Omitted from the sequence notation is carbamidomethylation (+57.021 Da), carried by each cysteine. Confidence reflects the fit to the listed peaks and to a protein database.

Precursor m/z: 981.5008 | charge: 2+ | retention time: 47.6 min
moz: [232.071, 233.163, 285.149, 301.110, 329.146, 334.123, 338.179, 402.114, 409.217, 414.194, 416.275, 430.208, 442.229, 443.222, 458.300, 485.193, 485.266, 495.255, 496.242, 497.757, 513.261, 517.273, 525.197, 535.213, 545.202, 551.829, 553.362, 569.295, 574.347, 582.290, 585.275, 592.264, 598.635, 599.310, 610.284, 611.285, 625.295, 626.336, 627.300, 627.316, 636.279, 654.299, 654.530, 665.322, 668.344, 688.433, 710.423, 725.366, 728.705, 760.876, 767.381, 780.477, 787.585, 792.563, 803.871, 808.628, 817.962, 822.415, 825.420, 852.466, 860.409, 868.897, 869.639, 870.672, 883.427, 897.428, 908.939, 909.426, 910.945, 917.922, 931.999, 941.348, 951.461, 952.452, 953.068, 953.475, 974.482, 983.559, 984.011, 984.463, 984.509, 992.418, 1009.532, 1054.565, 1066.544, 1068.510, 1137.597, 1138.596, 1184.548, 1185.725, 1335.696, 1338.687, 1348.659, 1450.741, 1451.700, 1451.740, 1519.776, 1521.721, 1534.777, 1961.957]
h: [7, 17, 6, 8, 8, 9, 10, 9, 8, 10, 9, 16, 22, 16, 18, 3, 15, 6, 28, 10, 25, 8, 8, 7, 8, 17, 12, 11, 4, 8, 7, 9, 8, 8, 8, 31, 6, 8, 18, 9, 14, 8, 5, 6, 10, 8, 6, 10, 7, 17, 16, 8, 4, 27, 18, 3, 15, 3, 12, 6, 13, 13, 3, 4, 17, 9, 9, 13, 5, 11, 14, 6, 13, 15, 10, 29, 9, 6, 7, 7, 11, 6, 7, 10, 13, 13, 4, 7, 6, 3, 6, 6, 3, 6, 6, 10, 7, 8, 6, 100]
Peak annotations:
m/z 953.48: y_9
m/z 496.24: y_4
m/z 513.26: b_5
m/z 442.23: b_4
m/z 760.88: y_15²⁺
m/z 485.27: a_5
m/z 1066.54: y_10
m/z 825.42: b_8
m/z 569.30: y_11²⁺
m/z 338.18: y_2
m/z 668.34: y_13²⁺
m/z 725.37: y_14²⁺
m/z 627.32: b_6
m/z 599.31: a_6
m/z 409.22: y_3
m/z 610.28: b_6-NH3
m/z 329.15: b_3
m/z 1009.53: b_10
m/z 495.26: b_5-H2O
m/z 1335.70: y_13
m/z 1137.60: y_11
Putative peptide: DNVLANPTALADGTLSAYR 0.99
Matched intensity: 24%
Backbone bonds with an ion: 10 of 18
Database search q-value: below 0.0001
From protein: TonB-dependent siderophore receptor (CA606_00555, A0A290MQS9)
Position in protein: 324-342
Precursor neutral mass: 1960.987 Da
Peptide ends: one end was not made by the enzyme
Residues whose order the peaks leave open: D1-V3, P7-T8, A11-L15, Y18-R19

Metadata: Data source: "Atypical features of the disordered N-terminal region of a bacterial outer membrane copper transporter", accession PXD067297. Organism(s): Caulobacter vibrioides NA1000. Conditions of this sample: strain: NA1000; medium: PYE. Peptides were generated by digestion with trypsin. Spectra from timsTOF Pro.